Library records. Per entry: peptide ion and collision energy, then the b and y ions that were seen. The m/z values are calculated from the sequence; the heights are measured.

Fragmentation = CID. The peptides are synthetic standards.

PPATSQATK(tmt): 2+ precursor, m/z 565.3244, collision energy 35
195.113 <4> = b2
266.150 <9> = b3
338.713 <5> = y4++
367.198 <11> = b4
376.276 <24> = y1
382.229 <2> = y5++
432.753 <3> = y6++
454.230 <6> = b5
468.272 <2> = y7++
477.323 <50> = y2
516.798 <100> = y8++
548.361 <81> = y3
582.288 <5> = b6
653.325 <8> = b7
676.419 <25> = y4
754.373 <4> = b8
763.451 <36> = y5
864.499 <25> = y6
935.536 <17> = y7
1032.589 <9> = y8

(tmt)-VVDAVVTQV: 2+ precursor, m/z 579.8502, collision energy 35
246.145 <9> = y2
329.239 <8> = b1
347.193 <30> = y3
428.307 <2> = b2
446.261 <13> = y4
543.334 <2> = b3
545.329 <2> = y5
614.371 <3> = b4
713.440 <38> = b5
812.508 <100> = b6
913.556 <28> = b7

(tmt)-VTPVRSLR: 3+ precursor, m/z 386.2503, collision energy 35
175.119 <53> = y1
188.121 <4> = y3++
266.172 <7> = y4++
288.203 <11> = y2
315.706 <9> = y5++
329.239 <32> = b1
364.232 <30> = y6++
375.235 <74> = y3
391.758 <23> = b5++
414.756 <19> = y7++
430.286 <100> = b2
435.274 <42> = b6++
491.816 <51> = b7++
527.339 <2> = b3
531.336 <2> = y4
626.407 <11> = b4
630.405 <2> = y5
727.457 <2> = y6

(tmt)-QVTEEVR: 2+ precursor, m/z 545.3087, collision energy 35
175.119 <18> = y1
266.640 <1> = y4++
274.187 <69> = y2
358.229 <10> = b1
403.230 <12> = y3
457.297 <13> = b2
532.273 <5> = y4
558.345 <8> = b3
633.320 <8> = y5
687.387 <26> = b4
732.389 <10> = y6
816.430 <100> = b5
915.498 <23> = b6

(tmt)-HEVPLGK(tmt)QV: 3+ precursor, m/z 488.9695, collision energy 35
246.145 <3> = y2
298.174 <13> = b3++
330.716 <2> = y4++
346.700 <8> = b4++
367.229 <2> = b1
403.242 <10> = b5++
431.753 <3> = b6++
435.784 <98> = y6++
496.272 <6> = b2
595.340 <100> = b3
603.403 <5> = y3
610.382 <46> = b7++
660.424 <17> = y4
674.411 <3> = b8++
773.508 <3> = y5
805.477 <3> = b5
870.561 <5> = y6

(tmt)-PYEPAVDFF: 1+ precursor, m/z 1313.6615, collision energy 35
490.286 <9> = b2
619.329 <55> = b3
695.340 <4> = y6
716.382 <6> = b4
787.419 <21> = b5
886.487 <27> = b6
1001.514 <100> = b7
1148.583 <31> = b8

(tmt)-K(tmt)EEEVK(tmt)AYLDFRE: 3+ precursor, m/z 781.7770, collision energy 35
304.162 <2> = y2
451.230 <24> = y3
587.428 <2> = b1
635.853 <3> = y8++
685.388 <4> = y9++
716.471 <5> = b2
749.909 <6> = y10++
751.463 <3> = b7++
814.430 <2> = y11++
832.995 <2> = b8++
845.513 <1> = b3
889.537 <3> = b9++
913.441 <1> = y7
947.050 <100> = b10++
974.556 <2> = b4

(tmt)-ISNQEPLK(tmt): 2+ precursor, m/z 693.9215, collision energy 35
343.254 <22> = b1
376.276 <28> = y1
430.286 <10> = b2
479.282 <3> = y6++
489.360 <6> = y2
522.798 <2> = y7++
544.329 <12> = b3
586.413 <100> = y3
672.388 <38> = b4
715.455 <12> = y4
801.430 <77> = b5
843.514 <10> = y5
898.483 <3> = b6
957.557 <11> = y6
1011.567 <16> = b7
1044.589 <50> = y7

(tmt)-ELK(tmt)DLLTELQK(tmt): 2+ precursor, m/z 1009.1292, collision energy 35
359.213 <6> = b1
376.276 <16> = y1
472.297 <8> = b2
504.334 <14> = y2
529.337 <3> = b5++
585.879 <2> = b6++
617.418 <27> = y3
636.402 <2> = b7++
700.924 <11> = b8++
746.461 <14> = y4
757.466 <6> = b9++
773.484 <7> = y9++
821.495 <10> = b10++
829.555 <51> = b3
830.026 <28> = y10++
847.509 <31> = y5
944.582 <100> = b4
960.593 <18> = y6
1057.666 <18> = b5
1073.677 <72> = y7
1170.750 <23> = b6
1188.704 <20> = y8
1271.797 <7> = b7
1400.840 <23> = b8
1513.924 <14> = b9
1545.962 <6> = y9
1641.983 <13> = b10
1659.046 <8> = y10

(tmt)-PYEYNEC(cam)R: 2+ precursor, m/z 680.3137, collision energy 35
335.150 <69> = y2
464.192 <3> = y3
490.286 <14> = b2
578.235 <6> = y4
619.329 <57> = b3
741.298 <43> = y5
782.392 <22> = b4
870.341 <12> = y6
896.435 <29> = b5
1025.478 <100> = b6
1033.404 <10> = y7
1185.508 <20> = b7

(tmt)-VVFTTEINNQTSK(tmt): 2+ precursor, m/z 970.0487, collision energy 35
329.239 <49> = b1
376.276 <19> = y1
428.307 <70> = b2
463.308 <30> = y2
564.355 <35> = y3
575.375 <56> = b3
676.423 <44> = b4
692.414 <21> = y4
777.471 <28> = b5
806.457 <38> = y5
906.513 <90> = b6
920.500 <100> = y6
1019.597 <59> = b7
1033.584 <75> = y7
1133.640 <27> = b8
1162.627 <47> = y8
1247.683 <19> = b9
1263.674 <59> = y9
1364.722 <67> = y10
1375.742 <21> = b10
1476.790 <14> = b11
1511.790 <87> = y11
1563.822 <10> = b12
1610.859 <70> = y12

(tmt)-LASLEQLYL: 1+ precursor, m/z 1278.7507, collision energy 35
414.291 <3> = b2
501.323 <6> = b3
614.407 <7> = b4
743.450 <24> = b5
871.509 <58> = b6
936.504 <6> = y8
984.593 <100> = b7
1147.656 <80> = b8

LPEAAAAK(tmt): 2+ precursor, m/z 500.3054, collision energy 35
211.144 <13> = b2
295.197 <2> = y4++
330.716 <1> = y5++
340.187 <15> = b3
376.276 <65> = y1
395.237 <4> = y6++
411.224 <22> = b4
443.763 <82> = y7++
447.313 <99> = y2
482.261 <71> = b5
518.350 <100> = y3
553.298 <42> = b6
589.387 <52> = y4
624.335 <23> = b7
660.424 <31> = y5
789.467 <21> = y6